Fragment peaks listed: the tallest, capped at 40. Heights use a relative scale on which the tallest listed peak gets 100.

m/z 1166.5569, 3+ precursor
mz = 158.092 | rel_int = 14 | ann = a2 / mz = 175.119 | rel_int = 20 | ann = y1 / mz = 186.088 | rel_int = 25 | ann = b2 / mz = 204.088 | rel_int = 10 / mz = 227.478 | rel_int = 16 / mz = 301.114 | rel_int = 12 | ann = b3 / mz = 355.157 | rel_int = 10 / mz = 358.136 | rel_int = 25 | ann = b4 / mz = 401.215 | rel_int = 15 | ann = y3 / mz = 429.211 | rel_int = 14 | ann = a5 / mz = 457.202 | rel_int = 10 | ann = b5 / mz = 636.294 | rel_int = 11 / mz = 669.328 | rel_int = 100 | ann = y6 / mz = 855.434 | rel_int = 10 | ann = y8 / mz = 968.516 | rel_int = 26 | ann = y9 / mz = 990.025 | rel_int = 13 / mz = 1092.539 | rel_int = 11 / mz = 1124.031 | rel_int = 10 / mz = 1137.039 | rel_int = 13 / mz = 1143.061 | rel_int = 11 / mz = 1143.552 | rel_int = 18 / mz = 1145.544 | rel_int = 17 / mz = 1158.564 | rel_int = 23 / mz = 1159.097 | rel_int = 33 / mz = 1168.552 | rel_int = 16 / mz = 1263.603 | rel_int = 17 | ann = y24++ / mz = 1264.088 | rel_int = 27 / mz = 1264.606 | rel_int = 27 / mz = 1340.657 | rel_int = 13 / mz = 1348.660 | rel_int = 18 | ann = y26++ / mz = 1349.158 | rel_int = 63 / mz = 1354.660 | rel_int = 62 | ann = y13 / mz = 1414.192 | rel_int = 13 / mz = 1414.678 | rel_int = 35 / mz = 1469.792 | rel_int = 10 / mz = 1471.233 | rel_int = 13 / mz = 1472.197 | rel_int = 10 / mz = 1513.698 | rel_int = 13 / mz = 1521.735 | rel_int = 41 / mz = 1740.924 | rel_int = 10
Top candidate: NADGVTLMGINQTGDQASQNKPSSDLSVPGNPER, 90%
Modifications: none
Share of listed intensity explained: 43%
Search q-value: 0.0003
From protein: Protein kinase C and casein kinase substrate in neurons 2 (PACSIN2, Q1RMR9)
Location: 320-353
Measured neutral mass: 3496.649 Da
Order not shown by the fragments: N1-A2, T6-M8, G9-I10, N11-K21, P22-D25, S27-V28, P29-N31, P32-E33

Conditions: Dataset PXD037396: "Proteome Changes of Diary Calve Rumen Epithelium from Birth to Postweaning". organism=Bos taurus. The sample: strain: Holstein; material: rumen epithelium. Proteins were cut into peptides with trypsin. These are HCD spectra acquired on Q Exactive HF.